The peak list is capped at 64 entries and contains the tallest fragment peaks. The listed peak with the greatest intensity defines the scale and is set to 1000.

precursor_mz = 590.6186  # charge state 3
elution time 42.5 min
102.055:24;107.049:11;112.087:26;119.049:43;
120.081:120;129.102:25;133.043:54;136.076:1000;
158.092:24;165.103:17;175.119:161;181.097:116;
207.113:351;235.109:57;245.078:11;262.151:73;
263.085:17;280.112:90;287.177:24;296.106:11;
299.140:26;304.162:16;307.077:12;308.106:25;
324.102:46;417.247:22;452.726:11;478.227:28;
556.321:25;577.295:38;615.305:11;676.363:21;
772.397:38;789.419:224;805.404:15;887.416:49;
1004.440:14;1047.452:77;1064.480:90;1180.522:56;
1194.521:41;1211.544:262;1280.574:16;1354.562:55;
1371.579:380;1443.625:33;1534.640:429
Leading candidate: TEKQFAEMEVVTDSR
Probability: 90%
Modifications: none | Calculated monoisotopic mass: 1768.8302 Da | Mass error: +2.1 ppm | Share of listed intensity explained: 12% | Bonds covered: 6 of 14 | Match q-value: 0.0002 | Residues whose order the peaks leave open: T1-M8, T12-D13
Annotated peaks: Imm-E (102.055), Imm-R-NH3 (112.087), Imm-F (120.081), y1-NH3 (158.092), y1 (175.119), y2 (262.151), y4 (478.227), y5 (577.295), y6 (676.363), y7 (805.404)
Probably co-isolated: AYYC[+57.0215]FC[+57.0215]DSERLER/3 at m/z 590.25, with b2 (235.109), y2 (304.162), y3 (417.247), y6 (789.419), y8 (1064.480), y9 (1211.544), y10 (1371.579), y11 (1534.640)

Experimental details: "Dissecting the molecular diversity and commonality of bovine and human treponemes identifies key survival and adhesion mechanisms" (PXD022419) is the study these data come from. The sample: material: cell pellet. The proteins were cleaved with trypsin. The spectra were recorded on Q Exactive.